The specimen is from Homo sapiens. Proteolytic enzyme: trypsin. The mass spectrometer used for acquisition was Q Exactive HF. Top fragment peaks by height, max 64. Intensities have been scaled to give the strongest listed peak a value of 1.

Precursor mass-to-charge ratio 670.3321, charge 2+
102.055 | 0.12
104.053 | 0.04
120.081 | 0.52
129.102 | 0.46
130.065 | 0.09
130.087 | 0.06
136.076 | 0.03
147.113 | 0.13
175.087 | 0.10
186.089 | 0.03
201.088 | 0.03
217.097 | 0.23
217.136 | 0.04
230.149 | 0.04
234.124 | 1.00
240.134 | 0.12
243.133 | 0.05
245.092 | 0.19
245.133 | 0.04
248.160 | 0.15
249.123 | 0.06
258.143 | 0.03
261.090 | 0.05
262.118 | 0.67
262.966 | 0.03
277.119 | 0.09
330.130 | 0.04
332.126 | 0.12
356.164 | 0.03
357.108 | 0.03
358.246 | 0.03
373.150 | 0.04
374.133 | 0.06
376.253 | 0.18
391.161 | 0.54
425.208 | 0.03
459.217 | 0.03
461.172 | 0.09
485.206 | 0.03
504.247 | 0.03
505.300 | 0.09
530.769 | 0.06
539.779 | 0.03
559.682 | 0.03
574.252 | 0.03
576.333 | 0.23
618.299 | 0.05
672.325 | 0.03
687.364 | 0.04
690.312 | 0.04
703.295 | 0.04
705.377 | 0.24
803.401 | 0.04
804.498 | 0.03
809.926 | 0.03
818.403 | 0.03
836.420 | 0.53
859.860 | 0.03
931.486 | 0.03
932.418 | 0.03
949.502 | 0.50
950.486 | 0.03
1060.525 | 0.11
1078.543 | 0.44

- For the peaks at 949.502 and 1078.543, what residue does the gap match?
  The gap amounts to 129.041; the matching residue is glutamate (E) at residue mass 129.043.

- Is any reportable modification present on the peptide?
  Nope.

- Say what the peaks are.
  102.06: immonium E, 104.05: immonium M, 120.08: immonium F, 129.10: y1-H2O, 130.09: y1-NH3, 147.11: y1, 201.09: int(EA), 217.14: int(LM-CO), 230.15: y2-H2O, 234.12: a2, 240.13: int(EK-H2O), 243.13: int(EL), 245.09: b2-NH3, 245.13: int(LM), 248.16: y2, 249.12: int(FE-CO), 258.14: int(EK), 261.09: int(ME), 262.12: b2, 277.12: int(FE), 330.13: int(EAE), 332.13: int(MEA), 358.25: y3-H2O, 373.15: b3-H2O, 374.13: b3-NH3, 376.25: y3, 391.16: b3, 461.17: int(MEAE), 504.25: b4, 505.30: y4, 530.77: y9-H2O^2, 539.78: y9^2, 576.33: y5, 687.36: y6-H2O, 705.38: y6, 818.40: y7-H2O, 836.42: y7, 931.49: y8-H2O, 949.50: y8, 1060.53: y9-H2O, 1078.54: y9

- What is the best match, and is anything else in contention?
  NFELMEAEKTK (99%)

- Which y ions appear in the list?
  y1, y2, y3, y4, y5, y6, y7, y8 and y9.